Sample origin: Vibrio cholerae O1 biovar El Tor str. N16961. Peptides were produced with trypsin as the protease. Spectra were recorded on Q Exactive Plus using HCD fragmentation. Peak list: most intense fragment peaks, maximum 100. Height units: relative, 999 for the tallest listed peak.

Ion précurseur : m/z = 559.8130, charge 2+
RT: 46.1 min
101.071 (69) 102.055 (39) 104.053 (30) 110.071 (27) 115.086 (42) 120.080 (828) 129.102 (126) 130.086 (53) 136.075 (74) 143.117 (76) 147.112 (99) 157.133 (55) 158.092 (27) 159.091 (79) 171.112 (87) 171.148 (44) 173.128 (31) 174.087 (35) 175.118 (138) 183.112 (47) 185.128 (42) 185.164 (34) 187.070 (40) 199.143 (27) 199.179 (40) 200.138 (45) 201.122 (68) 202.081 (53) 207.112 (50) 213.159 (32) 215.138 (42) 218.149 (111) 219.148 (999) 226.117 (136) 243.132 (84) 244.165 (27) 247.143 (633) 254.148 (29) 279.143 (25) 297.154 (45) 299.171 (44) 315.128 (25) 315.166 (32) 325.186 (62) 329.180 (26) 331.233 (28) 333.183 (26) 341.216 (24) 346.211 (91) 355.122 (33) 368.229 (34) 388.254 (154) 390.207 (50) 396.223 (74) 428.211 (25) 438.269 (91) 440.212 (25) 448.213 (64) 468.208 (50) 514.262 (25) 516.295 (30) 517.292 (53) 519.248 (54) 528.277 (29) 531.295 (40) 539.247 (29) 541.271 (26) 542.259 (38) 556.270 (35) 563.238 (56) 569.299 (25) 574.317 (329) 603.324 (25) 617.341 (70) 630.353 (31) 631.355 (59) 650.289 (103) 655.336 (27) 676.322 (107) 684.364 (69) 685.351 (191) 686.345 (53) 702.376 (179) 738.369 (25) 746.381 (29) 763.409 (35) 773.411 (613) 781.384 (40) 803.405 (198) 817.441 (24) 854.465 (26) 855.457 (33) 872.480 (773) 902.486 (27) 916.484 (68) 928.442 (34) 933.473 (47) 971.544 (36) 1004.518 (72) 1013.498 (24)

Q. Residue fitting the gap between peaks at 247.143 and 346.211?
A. Gap: 99.068 | Match: valine (V) | Residue mass: 99.068

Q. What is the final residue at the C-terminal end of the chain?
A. Lysine, written K.

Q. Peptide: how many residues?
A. Residues: 11.

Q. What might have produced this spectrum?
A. FVVAQGEGLAK - 99%

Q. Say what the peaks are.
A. 101.071 -> Q immonium | 102.055 -> E immonium | 120.080 -> F immonium | 129.102 -> y1-H2O | 130.086 -> y1-NH3 | 143.117 -> VA-CO internal | 147.112 -> y1 | 157.133 -> LA-CO internal | 171.112 -> VA internal | 171.148 -> VV-CO internal | 185.128 -> LA internal | 187.070 -> GE internal | 199.143 -> VV internal | 200.138 -> y2-H2O | 201.122 -> y2-NH3 | 218.149 -> y2 | 219.148 -> a2 | 247.143 -> b2 | 299.171 -> VAQ internal | 315.128 -> QGE internal | 331.233 -> y3 | 346.211 -> b3 | 388.254 -> y4 | 517.292 -> y5 | 528.277 -> b5-NH3 | 574.317 -> y6 | 684.364 -> y7-H2O | 685.351 -> y7-NH3 | 702.376 -> y7 | 773.411 -> y8 | 854.465 -> y9-H2O | 855.457 -> y9-NH3 | 872.480 -> y9 | 971.544 -> y10

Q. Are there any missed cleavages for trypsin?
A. No missed sites.

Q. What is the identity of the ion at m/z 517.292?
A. At m/z 517.292 the ion is y5, which denotes the last 5 residues (EGLAK), charge 1+.